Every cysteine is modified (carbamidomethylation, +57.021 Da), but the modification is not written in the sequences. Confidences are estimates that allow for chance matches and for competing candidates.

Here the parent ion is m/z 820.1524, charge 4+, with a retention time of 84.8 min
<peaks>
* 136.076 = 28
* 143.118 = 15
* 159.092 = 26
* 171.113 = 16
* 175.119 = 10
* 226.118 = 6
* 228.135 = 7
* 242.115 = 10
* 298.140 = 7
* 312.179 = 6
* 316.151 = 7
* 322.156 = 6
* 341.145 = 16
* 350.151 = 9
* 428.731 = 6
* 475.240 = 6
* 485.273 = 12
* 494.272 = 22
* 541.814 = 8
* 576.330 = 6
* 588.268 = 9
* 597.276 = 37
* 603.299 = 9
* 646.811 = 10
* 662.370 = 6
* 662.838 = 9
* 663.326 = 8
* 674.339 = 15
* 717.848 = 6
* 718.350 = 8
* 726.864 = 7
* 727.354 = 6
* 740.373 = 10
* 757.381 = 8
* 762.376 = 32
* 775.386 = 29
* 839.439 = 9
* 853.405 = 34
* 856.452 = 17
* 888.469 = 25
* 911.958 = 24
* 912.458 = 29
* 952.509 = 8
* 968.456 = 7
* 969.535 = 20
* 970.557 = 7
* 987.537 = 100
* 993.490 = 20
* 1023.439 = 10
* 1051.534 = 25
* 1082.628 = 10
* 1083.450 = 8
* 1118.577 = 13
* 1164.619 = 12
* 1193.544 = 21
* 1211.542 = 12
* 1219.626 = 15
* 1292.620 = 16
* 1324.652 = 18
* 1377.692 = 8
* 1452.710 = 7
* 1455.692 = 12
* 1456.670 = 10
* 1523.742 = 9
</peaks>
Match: VASLSHEEPQDVYWLAQCLYLTAQYHR [secure, 99%]
Modifications: only the fixed ones; Precursor mass error: +4.3 ppm; Backbone bonds with an ion: 17 of 26; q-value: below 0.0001; Protein's organism: Mus musculus; Order not fixed by the main ion series: V1-A2, S3-E8, P9-D11, W14-L15
Annotated peaks:
136.076,immonium Y
143.118,a2
159.092,immonium W
171.113,b2
175.119,y1
226.118,int. PQ
312.179,y2
322.156,int. YW-CO
341.145,int. PQD
350.151,int. YW
475.240,y3
588.268,b11-H2O^2
597.276,b11^2
603.299,y4
646.811,b12^2
674.339,y5
717.848,y11-H2O^2
718.350,y11-NH3^2
726.864,y11^2
757.381,y6-H2O
762.376,y12^2
775.386,y6
853.405,b8
888.469,y7
911.958,y14^2
912.458,y14^2 isotope
993.490,y15^2
1051.534,y8
1164.619,y9
1193.544,b11
1292.620,b12
1324.652,y10
1452.710,y11
1455.692,b13
1523.742,y12
Probable co-eluting peptide: LNSNTQVVLLSATMPSDVLEVTK/3 at m/z 820.44, with b2 228.135, b8 856.452, b9 969.535, y9 987.537, b10 1082.628, y10 1118.577, y11 1219.626, y13 1377.692

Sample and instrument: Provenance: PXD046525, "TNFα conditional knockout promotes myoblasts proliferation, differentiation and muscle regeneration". Sample origin: Mus musculus. Sample details: material: primary myoblasts; genotype: floxed control (Tnf flox); time: 2 days differentiation; extract: cytoplasmic protein fraction. enzyme=trypsin. The instrument was Orbitrap Exploris 480, and the fragmentation method was HCD.